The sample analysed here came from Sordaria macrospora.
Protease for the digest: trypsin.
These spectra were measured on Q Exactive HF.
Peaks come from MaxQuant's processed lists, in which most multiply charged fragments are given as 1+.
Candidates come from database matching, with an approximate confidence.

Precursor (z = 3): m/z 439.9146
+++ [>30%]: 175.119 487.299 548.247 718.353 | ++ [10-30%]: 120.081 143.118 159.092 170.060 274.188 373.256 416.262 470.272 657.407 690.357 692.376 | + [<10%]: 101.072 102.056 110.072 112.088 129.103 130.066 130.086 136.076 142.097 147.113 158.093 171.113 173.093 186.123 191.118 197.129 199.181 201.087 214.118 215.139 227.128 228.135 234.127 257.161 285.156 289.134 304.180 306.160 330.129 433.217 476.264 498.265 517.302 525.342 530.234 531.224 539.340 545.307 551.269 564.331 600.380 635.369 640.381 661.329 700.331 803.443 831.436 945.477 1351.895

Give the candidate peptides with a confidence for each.
RFEDLGINVVR
Confidence in the match: very high

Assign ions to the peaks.
- 102.056: immonium E
- 112.088: immonium R-NH3
- 120.081: immonium F
- 143.118: internal LG-CO
- 158.093: y1-NH3
- 171.113: internal LG
- 175.119: y1
- 186.123: internal NV-CO
- 214.118: internal NV
- 228.135: internal IN
- 257.161: y2-NH3
- 274.188: y2
- 285.156: internal GIN
- 304.180: b2
- 373.256: y3
- 433.217: b3
- 470.272: y4-NH3
- 487.299: y4
- 530.234: b4-H2O
- 531.224: b4-NH3
- 548.247: b4
- 600.380: y5
- 640.381: y6-NH3
- 657.407: y6
- 661.329: b5
- 690.357: a6
- 718.353: b6
- 803.443: a7
- 831.436: b7
- 945.477: b8

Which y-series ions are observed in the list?
y1, y2, y3, y4, y5 and y6.